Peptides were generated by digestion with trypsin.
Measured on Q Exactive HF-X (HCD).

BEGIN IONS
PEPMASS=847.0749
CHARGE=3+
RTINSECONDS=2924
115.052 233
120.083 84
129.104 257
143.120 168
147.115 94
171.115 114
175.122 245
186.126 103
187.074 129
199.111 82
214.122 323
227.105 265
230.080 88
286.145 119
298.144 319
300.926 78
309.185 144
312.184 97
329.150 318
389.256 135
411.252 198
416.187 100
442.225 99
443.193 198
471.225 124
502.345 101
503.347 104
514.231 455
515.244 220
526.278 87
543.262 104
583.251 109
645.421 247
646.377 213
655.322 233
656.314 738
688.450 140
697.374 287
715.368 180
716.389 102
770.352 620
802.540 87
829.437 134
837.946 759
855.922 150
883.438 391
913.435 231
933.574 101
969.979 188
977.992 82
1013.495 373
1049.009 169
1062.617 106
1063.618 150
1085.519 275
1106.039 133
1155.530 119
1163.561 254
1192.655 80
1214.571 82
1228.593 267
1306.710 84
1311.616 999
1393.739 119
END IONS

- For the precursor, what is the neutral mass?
  The calculation (m/z − 1.00728) × 3 returns 2538.203 Da.

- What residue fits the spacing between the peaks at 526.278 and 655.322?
  The observed gap, 129.044, agrees with the residue mass of glutamate (E), 129.043.

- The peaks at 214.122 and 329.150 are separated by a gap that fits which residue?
  Measured gap 115.028 versus residue mass 115.027: a match to aspartate (D).

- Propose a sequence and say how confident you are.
  (+43.01)-AVDNASIDGDKVPEAMIDEDVHR, probability 85%; or anything else, probability 15%

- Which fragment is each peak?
  1311.62,y11
656.31,y11++
770.35,y6
514.23,b5
883.44,y7
1013.50,y18++
214.12,b2
298.14,PEA internal
329.15,b3
1085.52,y9
1228.59,b12
227.11,PE internal
1163.56,y21++
175.12,y1
115.05,b1
655.32,y5
913.44,y16++
443.19,b4
411.25,y3
969.98,y17++
1049.01,y19++
855.92,y15++
1106.04,y20++
286.15,IDG internal
583.25,b6-H2O
543.26,y9++
186.13,a2
442.23,y7++
312.18,y2
230.08,DN internal
526.28,y4
1214.57,y10
199.11,PE-CO internal

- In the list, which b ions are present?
  b1, b2, b3, b4, b5 and b12.

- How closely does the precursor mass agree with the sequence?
  The mass error is +14.6 ppm, as the calculated m/z is 847.0625.

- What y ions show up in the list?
  y1, y2, y3, y4, y5, y6, y7, y9, y10, y11, y15, y16, y17, y18, y19, y20 and y21.